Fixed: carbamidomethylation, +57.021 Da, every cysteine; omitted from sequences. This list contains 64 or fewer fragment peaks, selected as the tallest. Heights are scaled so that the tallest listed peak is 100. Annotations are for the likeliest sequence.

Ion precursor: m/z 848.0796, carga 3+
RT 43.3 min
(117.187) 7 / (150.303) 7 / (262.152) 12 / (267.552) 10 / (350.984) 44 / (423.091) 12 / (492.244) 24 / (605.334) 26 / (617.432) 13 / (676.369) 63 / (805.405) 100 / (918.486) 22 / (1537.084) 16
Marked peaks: y2 at 262.152, y4 at 492.244, y5 at 605.334, y6 at 676.369, y7 at 805.405, y8 at 918.486
Best candidate: ENQHVQQTLNSTNEIEALETSR as its M+1 isotope (confidence 90%)
Modifications: none | Intensity explained: 69% | Species: Homo sapiens | Precursor neutral mass: 2541.217 Da (M+1 peak) | Stretches of unproven order: E1-E14, E19-T20, S21-R22

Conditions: Source organism: Homo sapiens. The enzyme used for digestion was trypsin. Ions fragmented via HCD.